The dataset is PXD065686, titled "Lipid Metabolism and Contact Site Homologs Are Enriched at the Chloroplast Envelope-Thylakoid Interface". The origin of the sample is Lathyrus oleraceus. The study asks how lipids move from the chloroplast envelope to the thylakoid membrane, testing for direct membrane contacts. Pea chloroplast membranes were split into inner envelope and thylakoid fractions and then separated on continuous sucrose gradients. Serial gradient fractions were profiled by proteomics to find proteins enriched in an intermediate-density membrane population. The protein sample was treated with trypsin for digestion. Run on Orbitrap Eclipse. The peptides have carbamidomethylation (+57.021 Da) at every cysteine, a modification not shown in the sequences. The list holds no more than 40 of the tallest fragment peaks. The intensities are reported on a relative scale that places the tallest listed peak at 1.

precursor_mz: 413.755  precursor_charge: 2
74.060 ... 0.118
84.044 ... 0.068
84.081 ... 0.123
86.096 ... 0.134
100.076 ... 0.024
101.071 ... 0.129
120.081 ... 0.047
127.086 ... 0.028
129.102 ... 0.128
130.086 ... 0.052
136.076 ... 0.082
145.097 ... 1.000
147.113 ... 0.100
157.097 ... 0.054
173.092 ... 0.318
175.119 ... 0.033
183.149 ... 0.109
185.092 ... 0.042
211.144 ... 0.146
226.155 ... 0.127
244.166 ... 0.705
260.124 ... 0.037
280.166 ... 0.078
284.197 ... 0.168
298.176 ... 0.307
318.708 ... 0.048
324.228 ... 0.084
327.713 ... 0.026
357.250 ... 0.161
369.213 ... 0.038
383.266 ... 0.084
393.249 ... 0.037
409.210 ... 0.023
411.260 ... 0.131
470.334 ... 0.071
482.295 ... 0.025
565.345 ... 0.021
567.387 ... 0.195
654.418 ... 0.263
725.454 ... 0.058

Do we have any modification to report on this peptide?
No.

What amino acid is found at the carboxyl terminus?
Lysine [K].

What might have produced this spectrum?
TASPLLPK
How sure: 99%

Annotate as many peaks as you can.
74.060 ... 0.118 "a1"
84.044 ... 0.068 "unassigned"
84.081 ... 0.123 "immonium K-NH3"
86.096 ... 0.134 "immonium L/I"
100.076 ... 0.024 "unassigned"
101.071 ... 0.129 "unassigned"
120.081 ... 0.047 "unassigned"
127.086 ... 0.028 "unassigned"
129.102 ... 0.128 "y1-H2O"
130.086 ... 0.052 "y1-NH3"
136.076 ... 0.082 "unassigned"
145.097 ... 1.000 "a2"
147.113 ... 0.100 "y1"
157.097 ... 0.054 "int SP-CO"
173.092 ... 0.318 "b2"
175.119 ... 0.033 "unassigned"
183.149 ... 0.109 "int PL-CO"
185.092 ... 0.042 "int SP"
211.144 ... 0.146 "int PL"
226.155 ... 0.127 "y2-H2O"
244.166 ... 0.705 "y2"
260.124 ... 0.037 "b3"
280.166 ... 0.078 "int SPL-H2O"
284.197 ... 0.168 "y5(2+)"
298.176 ... 0.307 "int SPL"
318.708 ... 0.048 "y6-H2O(2+)"
324.228 ... 0.084 "int PLL"
327.713 ... 0.026 "y6(2+)"
357.250 ... 0.161 "y3"
369.213 ... 0.038 "int ASPL"
383.266 ... 0.084 "unassigned"
393.249 ... 0.037 "unassigned"
409.210 ... 0.023 "unassigned"
411.260 ... 0.131 "int SPLL"
470.334 ... 0.071 "y4"
482.295 ... 0.025 "unassigned"
565.345 ... 0.021 "unassigned"
567.387 ... 0.195 "y5"
654.418 ... 0.263 "y6"
725.454 ... 0.058 "y7"

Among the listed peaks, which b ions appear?
b2 and b3.

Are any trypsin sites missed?
None present.

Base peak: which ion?
The peak at m/z 145.097 is a2: the first 2 residues (TA), charge 1+, minus CO.

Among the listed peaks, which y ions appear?
y1, y2, y3, y4, y5, y6 and y7.